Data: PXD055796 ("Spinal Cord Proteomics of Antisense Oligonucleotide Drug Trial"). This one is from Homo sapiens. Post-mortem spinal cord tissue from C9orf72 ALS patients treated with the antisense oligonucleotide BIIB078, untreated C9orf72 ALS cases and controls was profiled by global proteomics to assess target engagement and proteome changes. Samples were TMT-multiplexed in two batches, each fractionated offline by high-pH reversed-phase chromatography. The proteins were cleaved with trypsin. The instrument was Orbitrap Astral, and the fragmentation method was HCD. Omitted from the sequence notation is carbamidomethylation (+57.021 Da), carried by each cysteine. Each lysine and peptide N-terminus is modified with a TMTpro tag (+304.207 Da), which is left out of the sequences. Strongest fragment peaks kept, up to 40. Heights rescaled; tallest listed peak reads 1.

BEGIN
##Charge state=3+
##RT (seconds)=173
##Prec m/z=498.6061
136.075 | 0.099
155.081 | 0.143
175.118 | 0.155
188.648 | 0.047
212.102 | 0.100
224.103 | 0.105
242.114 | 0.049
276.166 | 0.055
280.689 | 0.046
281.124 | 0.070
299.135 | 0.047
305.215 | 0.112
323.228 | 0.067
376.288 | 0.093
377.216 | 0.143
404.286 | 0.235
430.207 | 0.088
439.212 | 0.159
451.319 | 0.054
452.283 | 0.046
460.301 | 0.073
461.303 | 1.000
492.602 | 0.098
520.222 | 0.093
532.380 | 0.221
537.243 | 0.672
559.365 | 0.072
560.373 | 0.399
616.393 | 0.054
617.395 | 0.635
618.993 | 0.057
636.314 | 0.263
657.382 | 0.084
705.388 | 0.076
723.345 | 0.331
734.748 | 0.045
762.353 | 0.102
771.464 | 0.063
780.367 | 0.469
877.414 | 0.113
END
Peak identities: 155.081 [GP internal] | 175.118 [y1] | 212.102 [GPG internal] | 224.103 [PGS-H2O internal] | 242.114 [PGS internal] | 276.166 [y2] | 299.135 [GPGS internal] | 305.215 [tag ion] | 376.288 [a1] | 377.216 [y3] | 404.286 [b1] | 430.207 [y8-H2O²⁺] | 439.212 [y8²⁺] | 461.303 [b2] | 492.602 [parent-H2O³⁺] | 520.222 [y4-NH3] | 532.380 [a3] | 537.243 [y4] | 560.373 [b3] | 617.395 [b4] | 636.314 [y5] | 723.345 [y6] | 762.353 [y7-H2O] | 771.464 [b6] | 780.367 [y7] | 877.414 [y8]
Likeliest peptide: VGVGPGSVCTTR - 99%
Formula: C56[13C]7H109N17[15N]2O20S | Share of listed intensity explained: 87% | Backbone bonds with an ion: 11 of 11 | Protein match: GMP reductase 1 (GMPR, P36959) | Position in protein: 178-189 | Species: Homo sapiens | Order taken from the database: none